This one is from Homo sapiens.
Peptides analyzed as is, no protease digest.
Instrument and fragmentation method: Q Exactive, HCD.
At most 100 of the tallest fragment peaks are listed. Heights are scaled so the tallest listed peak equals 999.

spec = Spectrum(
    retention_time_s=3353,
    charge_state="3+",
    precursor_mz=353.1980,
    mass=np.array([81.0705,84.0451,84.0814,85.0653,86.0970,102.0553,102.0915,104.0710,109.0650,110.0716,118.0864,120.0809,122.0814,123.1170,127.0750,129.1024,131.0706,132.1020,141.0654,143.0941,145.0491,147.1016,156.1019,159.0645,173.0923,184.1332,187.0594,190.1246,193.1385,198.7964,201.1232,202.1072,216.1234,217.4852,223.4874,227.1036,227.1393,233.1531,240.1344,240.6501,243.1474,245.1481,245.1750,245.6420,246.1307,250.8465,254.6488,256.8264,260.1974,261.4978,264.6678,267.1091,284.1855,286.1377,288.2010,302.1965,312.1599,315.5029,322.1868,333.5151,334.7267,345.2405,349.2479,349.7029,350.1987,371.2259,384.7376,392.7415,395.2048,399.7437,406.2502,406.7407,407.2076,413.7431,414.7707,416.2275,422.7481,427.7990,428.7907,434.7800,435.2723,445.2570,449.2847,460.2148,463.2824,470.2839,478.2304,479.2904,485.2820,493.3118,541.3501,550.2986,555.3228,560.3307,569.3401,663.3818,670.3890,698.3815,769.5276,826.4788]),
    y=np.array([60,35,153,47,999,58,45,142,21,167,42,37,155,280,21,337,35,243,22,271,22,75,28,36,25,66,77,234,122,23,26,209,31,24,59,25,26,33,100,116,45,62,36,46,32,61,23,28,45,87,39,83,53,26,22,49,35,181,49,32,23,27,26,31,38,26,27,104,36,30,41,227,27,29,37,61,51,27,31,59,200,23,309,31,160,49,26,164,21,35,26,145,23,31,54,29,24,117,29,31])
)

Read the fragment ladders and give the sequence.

Precursor: m/z 353.1980; charge: 3+; neutral mass: 1056.572 Da.

The y series goes from the C-terminus, and its starting value is water plus a proton (19.018):
y1 132.1020: +113.0842 = L/I
y2 288.2010: +156.0990 = R
y3 435.2723: +147.0713 = F
y4 550.2986: +115.0263 = D
y5 663.3818: +113.0832 = L/I
Intact peptide (MH+) less the final y ion: 394.20 = an unassigned stretch

b series | from N-terminus | start H+ (1.007):
b2 267.1091: +266.1018 = perhaps E + H (order unknown)
b3 395.2048: +128.0957 = K

Partial sequence: [266.1018]KLDFRL. L = Leu or Ile.

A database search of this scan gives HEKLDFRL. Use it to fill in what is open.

266.1018: HE, 266.102 by calculation
Calculated mass 1056.572 Da; observed 1056.572 Da.

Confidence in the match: 99%
Peaks accounted for: immonium E-H2O at 84.0451, immonium K-NH3 at 84.0814, immonium L/I at 86.0970, immonium E at 102.0553, immonium H at 110.0716, immonium F at 120.0809, y1 at 132.1020, b4-H2O++ at 245.6420, b4-NH3++ at 246.1307, b4++ at 254.6488, b2 at 267.1091, y2 at 288.2010, b5++ at 312.1599, b3 at 395.2048, y3 at 435.2723, y4 at 550.2986, y5 at 663.3818